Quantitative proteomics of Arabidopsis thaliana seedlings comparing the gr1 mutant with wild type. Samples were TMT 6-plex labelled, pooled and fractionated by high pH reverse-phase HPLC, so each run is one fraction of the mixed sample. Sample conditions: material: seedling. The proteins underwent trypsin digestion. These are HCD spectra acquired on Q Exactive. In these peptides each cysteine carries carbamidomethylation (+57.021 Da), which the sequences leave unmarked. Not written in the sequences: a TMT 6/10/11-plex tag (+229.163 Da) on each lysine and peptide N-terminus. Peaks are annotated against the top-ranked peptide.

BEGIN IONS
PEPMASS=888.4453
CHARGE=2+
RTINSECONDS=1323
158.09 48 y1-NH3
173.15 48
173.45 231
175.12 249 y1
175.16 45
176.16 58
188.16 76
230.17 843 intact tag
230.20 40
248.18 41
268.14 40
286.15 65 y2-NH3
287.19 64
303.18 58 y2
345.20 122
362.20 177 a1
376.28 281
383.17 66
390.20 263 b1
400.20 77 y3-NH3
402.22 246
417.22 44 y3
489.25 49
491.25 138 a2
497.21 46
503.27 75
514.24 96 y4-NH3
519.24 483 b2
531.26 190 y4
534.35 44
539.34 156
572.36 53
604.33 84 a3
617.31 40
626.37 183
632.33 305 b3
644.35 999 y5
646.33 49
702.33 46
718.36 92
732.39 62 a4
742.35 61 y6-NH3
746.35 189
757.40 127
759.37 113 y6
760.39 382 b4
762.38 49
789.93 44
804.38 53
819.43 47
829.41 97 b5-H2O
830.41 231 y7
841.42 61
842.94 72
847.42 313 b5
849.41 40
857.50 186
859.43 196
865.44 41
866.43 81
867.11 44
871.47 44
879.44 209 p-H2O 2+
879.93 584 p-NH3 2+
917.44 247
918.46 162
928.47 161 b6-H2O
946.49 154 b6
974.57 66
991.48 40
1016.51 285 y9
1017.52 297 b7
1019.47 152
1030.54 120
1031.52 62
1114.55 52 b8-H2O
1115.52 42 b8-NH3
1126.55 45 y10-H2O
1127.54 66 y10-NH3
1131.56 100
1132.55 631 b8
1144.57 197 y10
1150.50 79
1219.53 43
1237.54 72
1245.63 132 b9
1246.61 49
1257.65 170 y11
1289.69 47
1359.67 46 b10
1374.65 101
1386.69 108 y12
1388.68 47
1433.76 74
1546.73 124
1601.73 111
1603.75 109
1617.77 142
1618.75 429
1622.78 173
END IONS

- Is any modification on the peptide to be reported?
  None to report.

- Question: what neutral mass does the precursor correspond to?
  Take the m/z, subtract 1.00728, multiply what remains by 2, and you get 1774.876 Da.

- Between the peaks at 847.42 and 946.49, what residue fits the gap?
  The spacing of 99.07 matches valine (V), whose residue mass is 99.07.

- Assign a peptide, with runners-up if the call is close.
  CELQSVADLNNQR
Match probability: 99%
Other candidates: -

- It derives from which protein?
  Eukaryotic translation initiation factor 3 subunit D (TIF3D1, P56820), residues 396 to 408 (other genes whose proteins hold it: 2).

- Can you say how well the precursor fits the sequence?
  The calculated value is m/z 888.4490, and the resulting error is -4.2 ppm.

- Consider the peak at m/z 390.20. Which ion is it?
  m/z: 390.20 | Ion: b1 | Description: the first residue (C), charge 1+